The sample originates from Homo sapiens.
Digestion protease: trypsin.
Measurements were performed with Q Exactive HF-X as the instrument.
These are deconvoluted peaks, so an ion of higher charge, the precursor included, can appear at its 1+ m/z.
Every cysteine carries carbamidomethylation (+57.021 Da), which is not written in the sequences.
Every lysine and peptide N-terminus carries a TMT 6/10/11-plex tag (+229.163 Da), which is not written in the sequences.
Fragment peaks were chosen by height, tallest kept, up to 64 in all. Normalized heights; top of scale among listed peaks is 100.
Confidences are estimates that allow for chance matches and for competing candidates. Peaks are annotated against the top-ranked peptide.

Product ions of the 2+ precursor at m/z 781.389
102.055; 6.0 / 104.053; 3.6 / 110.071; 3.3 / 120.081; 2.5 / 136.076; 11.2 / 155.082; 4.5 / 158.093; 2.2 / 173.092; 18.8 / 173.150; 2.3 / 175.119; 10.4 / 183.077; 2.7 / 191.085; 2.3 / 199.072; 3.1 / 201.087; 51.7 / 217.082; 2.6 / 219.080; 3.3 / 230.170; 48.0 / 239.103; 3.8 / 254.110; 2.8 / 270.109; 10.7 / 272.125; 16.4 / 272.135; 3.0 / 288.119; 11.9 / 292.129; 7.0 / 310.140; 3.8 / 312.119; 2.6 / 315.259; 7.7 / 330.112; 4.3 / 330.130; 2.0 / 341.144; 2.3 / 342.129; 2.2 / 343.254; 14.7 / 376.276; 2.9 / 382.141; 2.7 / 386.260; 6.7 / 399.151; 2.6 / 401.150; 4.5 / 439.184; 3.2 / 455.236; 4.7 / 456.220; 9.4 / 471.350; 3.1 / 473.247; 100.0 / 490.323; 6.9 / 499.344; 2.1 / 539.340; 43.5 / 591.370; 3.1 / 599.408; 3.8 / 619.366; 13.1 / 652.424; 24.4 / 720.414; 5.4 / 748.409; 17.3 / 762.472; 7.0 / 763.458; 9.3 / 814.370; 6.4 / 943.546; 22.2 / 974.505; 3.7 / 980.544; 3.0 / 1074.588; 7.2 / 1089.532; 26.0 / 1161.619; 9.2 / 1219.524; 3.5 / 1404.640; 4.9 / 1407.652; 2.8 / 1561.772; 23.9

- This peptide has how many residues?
  The peptide has 11 residues.

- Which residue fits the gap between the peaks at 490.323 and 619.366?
  The distance between the peaks is 129.043, which fits the residue mass of glutamate (E), 129.043.

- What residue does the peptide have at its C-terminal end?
  Arginine (R).

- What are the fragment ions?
  175.119: y1 +R, 473.247: y4 +PSN, 814.370: y7 +PED, 1219.524: y10 +FEE, 343.254: b1 +L, 490.323: b2 +F, 619.366: b3 +E, 748.409: b4 +E, 974.505: b6 +PE, 1089.532: b7 +D, 158.093: y1-NH3, 272.135: y2-NH3, 455.236: y4-H2O, 456.220: y4-NH3, 315.259: a1, 591.370: a3, 720.414: a4, 1561.772: parent, 342.129: int(PED), 439.184: int(PEDP), 102.055: E immonium, 120.081: F immonium, 230.170: whole tag

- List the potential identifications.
  LFEEPEDPSNR
ID confidence: 99%
Also possible: none in contention

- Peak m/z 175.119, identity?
  The annotation at m/z 175.119 is y1, which stands for the last residue (R), charge 1+.

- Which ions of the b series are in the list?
  b1, b2, b3, b4, b6 and b7.

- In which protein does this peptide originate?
  Serine/threonine-protein phosphatase 2A 55 kDa regulatory subunit B gamma isoform (PPP2R2C, Q9Y2T4), residues 264 to 274; number of other genes with the same peptide: 1.